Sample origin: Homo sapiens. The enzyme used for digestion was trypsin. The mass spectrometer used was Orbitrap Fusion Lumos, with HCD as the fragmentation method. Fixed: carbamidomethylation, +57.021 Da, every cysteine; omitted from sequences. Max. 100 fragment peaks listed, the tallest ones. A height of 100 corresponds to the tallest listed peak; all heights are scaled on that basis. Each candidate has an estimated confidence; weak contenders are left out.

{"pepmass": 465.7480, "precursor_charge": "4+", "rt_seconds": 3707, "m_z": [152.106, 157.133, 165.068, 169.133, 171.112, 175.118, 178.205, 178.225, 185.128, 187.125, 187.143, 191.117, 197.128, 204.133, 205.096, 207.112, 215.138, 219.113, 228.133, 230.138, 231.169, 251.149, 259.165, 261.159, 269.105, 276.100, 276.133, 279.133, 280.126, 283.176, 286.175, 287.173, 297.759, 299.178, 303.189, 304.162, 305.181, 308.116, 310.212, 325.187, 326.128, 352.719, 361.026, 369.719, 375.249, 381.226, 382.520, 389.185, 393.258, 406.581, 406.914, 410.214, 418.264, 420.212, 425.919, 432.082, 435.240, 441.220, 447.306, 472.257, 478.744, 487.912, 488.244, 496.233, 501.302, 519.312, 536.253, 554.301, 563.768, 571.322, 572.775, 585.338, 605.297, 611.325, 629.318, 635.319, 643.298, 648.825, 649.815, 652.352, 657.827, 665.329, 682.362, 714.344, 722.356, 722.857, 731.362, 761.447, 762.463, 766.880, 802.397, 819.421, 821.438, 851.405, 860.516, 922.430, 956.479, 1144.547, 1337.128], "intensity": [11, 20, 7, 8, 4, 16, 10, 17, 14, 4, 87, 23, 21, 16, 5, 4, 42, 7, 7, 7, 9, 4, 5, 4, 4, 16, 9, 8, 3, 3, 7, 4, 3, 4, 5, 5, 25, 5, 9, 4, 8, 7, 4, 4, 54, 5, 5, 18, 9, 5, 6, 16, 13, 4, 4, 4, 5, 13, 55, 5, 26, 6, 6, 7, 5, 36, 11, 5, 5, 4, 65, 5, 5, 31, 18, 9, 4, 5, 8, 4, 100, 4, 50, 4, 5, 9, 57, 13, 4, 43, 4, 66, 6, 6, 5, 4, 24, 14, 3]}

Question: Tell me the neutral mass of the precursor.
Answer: 1858.963 Da, from (m/z − 1.00728) × 4.

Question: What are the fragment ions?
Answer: LA-CO internal at 157.13; GI internal at 171.11; y1 at 175.12; LA internal at 185.13; a2 at 187.14; AF-CO internal at 191.12; b2-H2O at 197.13; FG internal at 205.10; b2 at 215.14; AF internal at 219.11; GIG internal at 228.13; LH internal at 251.15; MH internal at 269.11; AFG internal at 276.13; TLA internal at 286.18; y2 at 304.16; b3-H2O at 310.21; GMH internal at 326.13; y7^2+ at 410.21; y3 at 441.22; y8^2+ at 478.74; y13^3+ at 487.91; y13^3+ isotope at 488.24; y4 at 554.30; y10-H2O^2+ at 563.77; y10^2+ at 572.78; b6-H2O at 585.34; y5 at 611.33; y11^2+ at 629.32; y12-H2O^2+ at 648.83; y12^2+ at 657.83; y6 at 682.36; y13-H2O^2+ at 722.36; y13^2+ at 731.36; y14^2+ at 766.88; y7-NH3 at 802.40; y7 at 819.42; y8 at 956.48; y10 at 1144.55

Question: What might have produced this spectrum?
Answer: LTLAFGIGMHHAGLHER, probability 99%